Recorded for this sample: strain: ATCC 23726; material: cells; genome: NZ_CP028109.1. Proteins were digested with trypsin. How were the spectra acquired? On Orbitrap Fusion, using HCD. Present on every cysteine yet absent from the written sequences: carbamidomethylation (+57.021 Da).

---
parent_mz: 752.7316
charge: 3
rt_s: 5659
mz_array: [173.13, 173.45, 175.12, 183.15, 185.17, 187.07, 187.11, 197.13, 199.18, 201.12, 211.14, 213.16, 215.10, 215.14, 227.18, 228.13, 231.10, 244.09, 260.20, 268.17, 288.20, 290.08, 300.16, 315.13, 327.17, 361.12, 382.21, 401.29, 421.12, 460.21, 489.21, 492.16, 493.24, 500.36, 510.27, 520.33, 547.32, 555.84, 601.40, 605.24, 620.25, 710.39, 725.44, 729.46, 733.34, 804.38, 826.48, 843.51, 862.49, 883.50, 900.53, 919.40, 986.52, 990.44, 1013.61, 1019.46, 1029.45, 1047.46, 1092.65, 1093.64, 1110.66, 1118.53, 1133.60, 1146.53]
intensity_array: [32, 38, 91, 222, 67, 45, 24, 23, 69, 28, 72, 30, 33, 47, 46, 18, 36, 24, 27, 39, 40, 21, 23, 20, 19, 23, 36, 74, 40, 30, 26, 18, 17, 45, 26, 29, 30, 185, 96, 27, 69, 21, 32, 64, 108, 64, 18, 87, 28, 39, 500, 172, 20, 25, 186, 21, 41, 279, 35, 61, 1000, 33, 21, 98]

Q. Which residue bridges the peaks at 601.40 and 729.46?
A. Gap 128.06: glutamine (Q), residue mass 128.06.

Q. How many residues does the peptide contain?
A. Number of residues: 21.

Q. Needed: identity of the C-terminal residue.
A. Arginine, written R.

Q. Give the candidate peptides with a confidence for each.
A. KACEMLADAGVPLGNQTVLLR (prob. 0.99)

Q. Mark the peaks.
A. 175.12: y1 | 288.20: y2 | 401.29: y3 | 500.36: y4 | 601.40: y5 | 729.46: y6 | 843.51: y7 | 900.53: y8 | 1013.61: y9 | 1110.66: y10 | 555.84: y10^2 | 489.21: b4 | 620.25: b5 | 733.34: b6 | 804.38: b7 | 919.40: b8 | 460.21: b8^2 | 990.44: b9 | 1047.46: b10 | 1146.53: b11 | 826.48: y7-17 | 883.50: y8-17 | 1092.65: y10-18 | 1093.64: y10-17 | 547.32: y10-17^2 | 1029.45: b10-18 | 1019.46: a10 | 1118.53: a11 | 173.13: int TV-28 | 183.15: int PL-28 | 185.17: int VL-28 | 187.07: int AD | 197.13: int VP | 199.18: int LL-28 | 201.12: int TV | 211.14: int PL | 213.16: int VL | 227.18: int LL | 228.13: int AGV | 244.09: int DAG | 268.17: int PLG | 290.08: int CE | 300.16: int LAD | 315.13: int ADAG | 361.12: int ACE | 382.21: int PLGN | 421.12: int CEM | 492.16: int ACEM | 510.27: int PLGNQ

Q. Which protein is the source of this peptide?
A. L-lysine 2,3-aminomutase (kamA, Q8RHX4), residues 245 to 265.

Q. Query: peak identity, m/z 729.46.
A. The peak at m/z 729.46 is assigned to y6, which represents the last 6 residues (QTVLLR), charge 1+.